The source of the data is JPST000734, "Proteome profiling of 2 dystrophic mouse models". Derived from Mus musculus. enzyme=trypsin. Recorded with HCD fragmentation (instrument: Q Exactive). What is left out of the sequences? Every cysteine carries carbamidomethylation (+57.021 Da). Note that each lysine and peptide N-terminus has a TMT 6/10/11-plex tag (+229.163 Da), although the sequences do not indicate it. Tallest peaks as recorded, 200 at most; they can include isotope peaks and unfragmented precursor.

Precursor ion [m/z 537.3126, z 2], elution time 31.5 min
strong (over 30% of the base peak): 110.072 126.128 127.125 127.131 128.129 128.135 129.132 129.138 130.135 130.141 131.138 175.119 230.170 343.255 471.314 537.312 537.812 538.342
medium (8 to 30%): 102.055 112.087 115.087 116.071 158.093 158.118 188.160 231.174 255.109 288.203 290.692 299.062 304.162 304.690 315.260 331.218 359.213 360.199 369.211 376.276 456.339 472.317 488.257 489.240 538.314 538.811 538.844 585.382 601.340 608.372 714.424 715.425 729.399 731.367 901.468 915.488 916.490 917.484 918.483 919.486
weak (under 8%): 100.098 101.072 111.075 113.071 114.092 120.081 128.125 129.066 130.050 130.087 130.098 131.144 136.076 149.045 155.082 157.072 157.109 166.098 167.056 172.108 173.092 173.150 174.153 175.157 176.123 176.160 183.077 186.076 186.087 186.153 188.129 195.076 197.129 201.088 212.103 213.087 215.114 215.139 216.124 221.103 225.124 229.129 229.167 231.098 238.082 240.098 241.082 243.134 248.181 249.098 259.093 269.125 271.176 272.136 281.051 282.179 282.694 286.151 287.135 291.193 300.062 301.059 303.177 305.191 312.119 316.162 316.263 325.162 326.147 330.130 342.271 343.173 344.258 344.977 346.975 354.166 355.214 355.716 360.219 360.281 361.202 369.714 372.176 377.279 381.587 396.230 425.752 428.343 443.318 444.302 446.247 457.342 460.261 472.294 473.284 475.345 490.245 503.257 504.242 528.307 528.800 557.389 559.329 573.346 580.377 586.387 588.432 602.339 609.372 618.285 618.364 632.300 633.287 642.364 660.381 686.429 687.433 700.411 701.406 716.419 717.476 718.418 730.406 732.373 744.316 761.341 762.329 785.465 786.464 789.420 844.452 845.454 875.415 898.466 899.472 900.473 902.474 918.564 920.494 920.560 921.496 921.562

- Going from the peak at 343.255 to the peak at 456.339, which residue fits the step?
  Spacing 113.084 -> leucine or isoleucine (L/I), residue mass 113.084.

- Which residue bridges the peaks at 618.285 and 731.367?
  A residue mass of 113.084, that of leucine or isoleucine (L/I), matches the observed gap of 113.082.

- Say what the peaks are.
  immonium E 102.06; immonium R-NH3 112.09; reporter 126.13; reporter 127.13; reporter 127.13; reporter 128.13; reporter 128.13; reporter 128.14; reporter 129.13; reporter 129.14; reporter 130.14; reporter 130.14; reporter 131.14; reporter 131.14; y1-H2O 157.11; y1-NH3 158.09; y1 175.12; y1+i 176.12; whole tag 230.17; whole tag+i 231.17; y2-NH3 272.14; int(EEA-H2O) 312.12; a1 315.26; a1+i 316.26; int(EEA) 330.13; y3-NH3 343.17; b1 343.26; b1+i 344.26; int(LEE-H2O) 354.17; y3 360.20; y3+i 361.20; int(LEE) 372.18; a2 428.34; b2 456.34; b2+i 457.34; y4 489.24; y4+i 490.25; parent-H2O^2 528.31; parent-NH3^2 528.80; parent^2 537.31; parent^2+i 537.81; parent^2+2i 538.31; parent^2+3i 538.81; a3 557.39; b3 585.38; b3+i 586.39; y5 618.29; a4 686.43; a4+i 687.43; b4 714.42; b4+i 715.43; y6 731.37; y6+i 732.37; b5 785.47; b5+i 786.46

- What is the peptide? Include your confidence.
  #1 LLEEANR, probability 98%

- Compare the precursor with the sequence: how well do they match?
  The deviation from the calculated m/z of 537.3113 is +2.5 ppm.